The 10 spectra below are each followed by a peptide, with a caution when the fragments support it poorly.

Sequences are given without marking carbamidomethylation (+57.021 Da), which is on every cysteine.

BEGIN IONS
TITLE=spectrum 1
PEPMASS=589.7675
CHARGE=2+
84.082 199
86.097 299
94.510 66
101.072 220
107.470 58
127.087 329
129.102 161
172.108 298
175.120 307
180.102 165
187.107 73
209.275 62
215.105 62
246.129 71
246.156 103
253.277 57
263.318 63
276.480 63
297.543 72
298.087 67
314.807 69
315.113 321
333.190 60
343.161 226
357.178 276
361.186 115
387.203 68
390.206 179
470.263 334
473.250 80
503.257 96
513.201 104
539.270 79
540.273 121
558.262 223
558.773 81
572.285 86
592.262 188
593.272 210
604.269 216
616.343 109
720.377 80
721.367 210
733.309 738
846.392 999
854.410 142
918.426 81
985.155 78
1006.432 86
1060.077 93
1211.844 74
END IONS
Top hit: unknown
Measured neutral mass: 1177.520 Da

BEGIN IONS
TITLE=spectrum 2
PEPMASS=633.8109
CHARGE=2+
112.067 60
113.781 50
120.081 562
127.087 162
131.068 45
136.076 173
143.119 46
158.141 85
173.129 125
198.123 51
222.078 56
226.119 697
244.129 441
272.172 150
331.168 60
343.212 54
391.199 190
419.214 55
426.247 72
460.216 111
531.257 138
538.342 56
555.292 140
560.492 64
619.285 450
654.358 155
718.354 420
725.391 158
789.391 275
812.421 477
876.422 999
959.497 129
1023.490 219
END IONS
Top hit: unknown
Measured neutral mass: 1265.607 Da

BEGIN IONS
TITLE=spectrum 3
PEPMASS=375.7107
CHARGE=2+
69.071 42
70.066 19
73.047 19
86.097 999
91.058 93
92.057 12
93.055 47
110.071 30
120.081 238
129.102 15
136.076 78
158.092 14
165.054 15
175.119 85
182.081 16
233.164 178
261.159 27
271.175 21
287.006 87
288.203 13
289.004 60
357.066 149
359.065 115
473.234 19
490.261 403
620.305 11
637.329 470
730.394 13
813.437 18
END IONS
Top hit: unknown
Measured neutral mass: 749.407 Da

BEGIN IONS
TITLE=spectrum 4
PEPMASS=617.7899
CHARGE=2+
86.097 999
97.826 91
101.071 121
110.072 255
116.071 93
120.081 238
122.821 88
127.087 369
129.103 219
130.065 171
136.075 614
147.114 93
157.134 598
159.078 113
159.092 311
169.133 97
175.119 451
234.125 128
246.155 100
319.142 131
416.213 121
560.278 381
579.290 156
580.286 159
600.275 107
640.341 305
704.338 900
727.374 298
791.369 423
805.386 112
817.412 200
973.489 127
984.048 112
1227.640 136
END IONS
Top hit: no peptide assigned
Measured neutral mass: 1233.565 Da

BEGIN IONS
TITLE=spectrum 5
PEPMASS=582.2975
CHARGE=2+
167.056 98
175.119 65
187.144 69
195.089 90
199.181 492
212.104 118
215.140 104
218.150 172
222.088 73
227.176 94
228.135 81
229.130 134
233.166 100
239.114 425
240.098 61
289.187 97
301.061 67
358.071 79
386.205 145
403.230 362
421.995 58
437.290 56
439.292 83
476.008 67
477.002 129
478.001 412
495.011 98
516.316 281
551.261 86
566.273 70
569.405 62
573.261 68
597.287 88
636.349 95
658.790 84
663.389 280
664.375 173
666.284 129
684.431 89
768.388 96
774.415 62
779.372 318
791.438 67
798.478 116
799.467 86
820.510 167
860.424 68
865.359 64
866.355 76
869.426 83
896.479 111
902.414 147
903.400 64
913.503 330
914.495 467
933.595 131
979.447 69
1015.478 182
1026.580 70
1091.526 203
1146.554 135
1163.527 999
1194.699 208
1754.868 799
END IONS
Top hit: no reliable match
Measured neutral mass: 1162.580 Da

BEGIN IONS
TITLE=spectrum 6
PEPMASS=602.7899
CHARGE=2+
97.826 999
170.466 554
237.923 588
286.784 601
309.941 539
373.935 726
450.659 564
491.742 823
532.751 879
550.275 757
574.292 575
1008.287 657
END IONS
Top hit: [Gln->pyro-Glu]-QAYREQAEAR
Probability correct: 50%
Competing matches: other 50%
Measured neutral mass: 1203.565 Da
Fragment annotation: 574.29 y5

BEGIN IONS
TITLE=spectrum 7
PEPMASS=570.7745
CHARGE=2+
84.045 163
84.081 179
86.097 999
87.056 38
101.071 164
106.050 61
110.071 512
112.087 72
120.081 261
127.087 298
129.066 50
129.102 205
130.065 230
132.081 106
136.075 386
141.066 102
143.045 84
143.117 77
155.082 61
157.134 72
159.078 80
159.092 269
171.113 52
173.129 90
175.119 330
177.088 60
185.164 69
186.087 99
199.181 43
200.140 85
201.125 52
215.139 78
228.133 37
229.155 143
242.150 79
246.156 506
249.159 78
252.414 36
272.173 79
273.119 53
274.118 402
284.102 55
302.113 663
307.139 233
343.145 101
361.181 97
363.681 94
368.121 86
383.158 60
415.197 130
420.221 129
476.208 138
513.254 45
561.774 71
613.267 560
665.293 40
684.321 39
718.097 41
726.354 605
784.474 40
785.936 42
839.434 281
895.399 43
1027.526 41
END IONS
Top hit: DWLLHDDAR
Probability correct: 99%
Precursor error: -1.3 ppm; Measured neutral mass: 1139.534 Da
Fragment annotation: 175.12 y1, 246.16 y2, 361.18 y3, 476.21 y4, 613.27 y5, 307.14 y5^2, 726.35 y6, 363.68 y6^2, 839.43 y7, 420.22 y7^2, 302.11 b2, 415.20 b3, 895.40 b7, 284.10 b2-H2O, 274.12 a2, 561.77 parent-H2O^2, 368.12 int(HDD), 86.10 immonium L/I, 110.07 immonium H, 112.09 immonium R-NH3, 159.09 immonium W

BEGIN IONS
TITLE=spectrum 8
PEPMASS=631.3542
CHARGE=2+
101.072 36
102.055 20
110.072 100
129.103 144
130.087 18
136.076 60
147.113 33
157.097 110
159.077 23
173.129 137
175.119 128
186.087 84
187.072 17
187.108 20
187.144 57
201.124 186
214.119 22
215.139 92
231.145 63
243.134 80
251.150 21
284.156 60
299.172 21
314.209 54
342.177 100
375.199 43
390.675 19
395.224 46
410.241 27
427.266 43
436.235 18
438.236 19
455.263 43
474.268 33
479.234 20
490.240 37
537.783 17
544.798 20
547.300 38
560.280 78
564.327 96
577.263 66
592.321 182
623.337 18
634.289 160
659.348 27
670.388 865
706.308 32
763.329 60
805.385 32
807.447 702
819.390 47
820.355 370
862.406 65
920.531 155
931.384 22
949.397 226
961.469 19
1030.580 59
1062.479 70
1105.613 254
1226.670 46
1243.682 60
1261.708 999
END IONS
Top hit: GVGQIHPVVAER
Probability correct: 99%
Precursor error: -0.0 ppm; Protein's organism: Pseudomonas aeruginosa; Measured neutral mass: 1260.694 Da
Fragment annotation: 175.12 y1, 375.20 y3, 474.27 y4, 670.39 y6, 807.45 y7, 920.53 y8, 1105.61 y10, 157.10 b2, 214.12 b3, 342.18 b4, 455.26 b5, 592.32 b6, 395.22 y7-H2O^2, 1030.58 y9-H2O, 544.80 y10-NH3^2, 438.24 b5-NH3, 129.10 a2, 427.27 a5, 564.33 a6, 1261.71 parent, 186.09 int(GQ), 251.15 int(IH), 299.17 int(GQI), 101.07 immonium Q, 102.06 immonium E, 110.07 immonium H

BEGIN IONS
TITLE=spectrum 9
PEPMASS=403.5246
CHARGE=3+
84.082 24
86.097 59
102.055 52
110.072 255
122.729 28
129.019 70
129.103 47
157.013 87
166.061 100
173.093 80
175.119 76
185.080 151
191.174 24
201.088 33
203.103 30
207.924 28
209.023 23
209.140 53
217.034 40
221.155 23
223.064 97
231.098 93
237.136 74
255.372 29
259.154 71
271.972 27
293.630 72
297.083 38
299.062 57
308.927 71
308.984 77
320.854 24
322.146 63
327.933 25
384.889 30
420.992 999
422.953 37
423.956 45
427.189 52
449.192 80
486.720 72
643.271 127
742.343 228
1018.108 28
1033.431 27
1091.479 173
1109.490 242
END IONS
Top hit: VHTEVGHNCR
Probability correct: 99%
Precursor error: +0.3 ppm; Measured neutral mass: 1207.552 Da
Fragment annotation: 175.12 y1, 449.19 y3, 293.63 y4^2, 643.27 y5, 742.34 y6, 486.72 y8^2, 1109.49 y9, 237.14 b2, 427.19 y7-H2O^2, 1091.48 y9-H2O, 209.14 a2, 102.06 immonium E, 110.07 immonium H

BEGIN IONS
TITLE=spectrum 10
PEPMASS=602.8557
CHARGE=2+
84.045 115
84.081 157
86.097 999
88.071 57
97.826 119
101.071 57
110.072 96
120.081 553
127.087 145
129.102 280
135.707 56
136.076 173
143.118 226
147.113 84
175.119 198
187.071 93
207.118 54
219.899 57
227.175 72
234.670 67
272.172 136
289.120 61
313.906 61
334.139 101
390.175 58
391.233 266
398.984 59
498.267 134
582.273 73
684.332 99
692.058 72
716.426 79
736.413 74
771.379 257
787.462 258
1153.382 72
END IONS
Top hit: no peptide assigned
Measured neutral mass: 1203.697 Da

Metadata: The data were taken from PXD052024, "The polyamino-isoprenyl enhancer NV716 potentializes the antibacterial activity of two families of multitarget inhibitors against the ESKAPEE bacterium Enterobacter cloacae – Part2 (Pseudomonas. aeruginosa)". Sample organism: Pseudomonas aeruginosa BWHPSA046. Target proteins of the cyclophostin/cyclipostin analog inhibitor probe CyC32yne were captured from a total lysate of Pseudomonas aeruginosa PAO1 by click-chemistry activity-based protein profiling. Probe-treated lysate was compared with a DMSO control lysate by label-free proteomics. Digestion: trypsin. Spectra from Q Exactive Plus. The software merged each recognised isotope cluster into one peak at charge 1.